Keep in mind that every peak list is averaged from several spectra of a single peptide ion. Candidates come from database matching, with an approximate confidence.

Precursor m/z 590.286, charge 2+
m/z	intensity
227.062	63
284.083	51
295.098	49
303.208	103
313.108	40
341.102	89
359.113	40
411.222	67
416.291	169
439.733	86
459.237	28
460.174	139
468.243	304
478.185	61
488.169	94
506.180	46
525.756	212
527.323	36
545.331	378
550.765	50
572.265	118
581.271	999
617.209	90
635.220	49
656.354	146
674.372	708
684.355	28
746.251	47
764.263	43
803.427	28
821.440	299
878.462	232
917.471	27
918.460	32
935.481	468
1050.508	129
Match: EDGGFEEIKR
Conf.: 99%
Modified residues: none
Elemental formula: C50H78N14O19
Explained intensity: 90%
Bonds covered: 8 of 9
From protein: Glutamine synthetase, chloroplastic (GLN2, P25462)
Species: Zea mays
Residues the ladder does not order: K9-R10
Marked peaks:
b2-H2O+ 227.062
b3-H2O+ 284.083
y2+ 303.208
b4-H2O+ 341.102
b4+ 359.113
y6++ 411.222
y3+ 416.291
y7++ 439.733
y8-H2O++ 459.237
y8++ 468.243
a5+ 478.185
b5-H2O+ 488.169
b5+ 506.180
y9++ 525.756
y4-H2O+ 527.323
y4+ 545.331
parent-H2O++ 581.271
b6-H2O+ 617.209
b6+ 635.220
y5+ 674.372
b7-H2O+ 746.251
b7+ 764.263
y6-H2O+ 803.427
y6+ 821.440
y7+ 878.462
y8-H2O+ 917.471
y8-NH3+ 918.460
y8+ 935.481
y9+ 1050.508

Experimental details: Material from Zea mays was analysed. Fragmentation mode: CID.